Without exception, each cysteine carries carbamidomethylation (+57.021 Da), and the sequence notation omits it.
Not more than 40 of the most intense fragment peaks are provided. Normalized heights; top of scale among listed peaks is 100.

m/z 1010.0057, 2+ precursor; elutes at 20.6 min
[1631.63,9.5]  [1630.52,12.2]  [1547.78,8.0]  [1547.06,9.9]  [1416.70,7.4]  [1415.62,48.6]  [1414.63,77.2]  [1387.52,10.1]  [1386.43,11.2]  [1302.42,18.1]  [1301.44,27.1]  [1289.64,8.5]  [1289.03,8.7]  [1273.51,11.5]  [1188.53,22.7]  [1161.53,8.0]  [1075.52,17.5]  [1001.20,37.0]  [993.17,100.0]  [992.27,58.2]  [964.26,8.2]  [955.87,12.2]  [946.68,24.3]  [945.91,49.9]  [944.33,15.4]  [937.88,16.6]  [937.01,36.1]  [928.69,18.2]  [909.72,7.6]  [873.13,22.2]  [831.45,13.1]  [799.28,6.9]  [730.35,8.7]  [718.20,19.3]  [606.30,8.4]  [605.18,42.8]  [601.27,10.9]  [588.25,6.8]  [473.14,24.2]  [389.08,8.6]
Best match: SNRDKECGQLLISENQK
Confidence: almost certain, 99%
Also possible: none close
Mods: only the fixed ones | Chemical formula: C81H139N27O31S | Error: +5.8 ppm | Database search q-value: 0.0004 | From protein: PHD finger protein 6 (PHF6, Q8IWS0) | Protein's organism: Homo sapiens | Residues whose order the peaks leave open: S1-N2, R3-D4, C7-Q9, S13-E14, N15-Q16
Ions assigned:
m/z 389.08: y_3
m/z 473.14: b_4
m/z 588.25: y_5-NH3
m/z 601.27: b_5
m/z 605.18: y_5
m/z 606.30: y_5 isotope
m/z 718.20: y_6
m/z 730.35: b_6
m/z 831.45: y_7
m/z 873.13: b_7-NH3 or b_15++
m/z 909.72: y_15++
m/z 937.01: b_16++
m/z 944.33: y_8
m/z 1001.20: parent-H2O++
m/z 1075.52: b_9
m/z 1188.53: b_10
m/z 1273.51: a_11
m/z 1289.64: y_11
m/z 1301.44: b_11
m/z 1302.42: b_11 isotope
m/z 1414.63: b_12
m/z 1415.62: b_12 isotope
m/z 1630.52: b_14
m/z 1631.63: b_14 isotope

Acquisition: Taxon: Homo sapiens. Cleaved with trypsin. The mass spectrometer used for acquisition was LTQ Orbitrap Velos. Expect fragment mass errors of up to 0.5 m/z.